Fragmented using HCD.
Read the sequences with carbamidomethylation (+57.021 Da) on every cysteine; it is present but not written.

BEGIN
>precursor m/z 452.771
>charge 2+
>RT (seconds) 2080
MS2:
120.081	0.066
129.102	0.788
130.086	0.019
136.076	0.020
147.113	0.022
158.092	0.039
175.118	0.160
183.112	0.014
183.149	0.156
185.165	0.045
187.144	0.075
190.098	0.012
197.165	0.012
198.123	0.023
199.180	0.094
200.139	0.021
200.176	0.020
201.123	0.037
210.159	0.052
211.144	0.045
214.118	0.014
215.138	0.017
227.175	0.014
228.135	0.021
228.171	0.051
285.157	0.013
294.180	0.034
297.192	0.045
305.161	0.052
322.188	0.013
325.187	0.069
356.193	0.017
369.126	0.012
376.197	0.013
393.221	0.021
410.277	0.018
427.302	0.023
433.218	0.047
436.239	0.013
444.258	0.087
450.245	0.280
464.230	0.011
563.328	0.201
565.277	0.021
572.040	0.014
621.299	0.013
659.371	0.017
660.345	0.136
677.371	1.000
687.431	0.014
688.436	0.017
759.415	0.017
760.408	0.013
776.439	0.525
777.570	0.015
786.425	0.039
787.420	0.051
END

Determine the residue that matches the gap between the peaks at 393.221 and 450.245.
The gap comes to 57.024. The residue that fits is glycine (G), residue mass 57.021.

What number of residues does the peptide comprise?
Residue count: 8.

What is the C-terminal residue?
The residue is arginine (R).

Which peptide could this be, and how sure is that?
KVNLGAFR
Confidence: 0.99

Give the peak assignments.
120.08 imm. F
158.09 y1-NH3
175.12 y1
200.14 NL-CO internal
200.18 a2
210.16 b2-H2O
211.14 b2-NH3
214.12 VN internal
228.14 NL internal
228.17 b2
285.16 NLG internal
305.16 y2-NH3
322.19 y2
325.19 b3-NH3
356.19 NLGA internal
376.20 y3-NH3
393.22 y3
433.22 y4-NH3
444.26 p-NH3^2+
450.25 y4
563.33 y5
660.35 y6-NH3
677.37 y6
759.42 y7-NH3
776.44 y7

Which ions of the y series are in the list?
y1, y2, y3, y4, y5, y6 and y7.

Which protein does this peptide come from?
COP9 signalosome complex subunit 5 (COPS5, Q92905), residues 180 to 187.

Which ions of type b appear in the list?
b2.

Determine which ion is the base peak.
That peak, m/z 677.371, is y6: the last 6 residues (NLGAFR), charge 1+.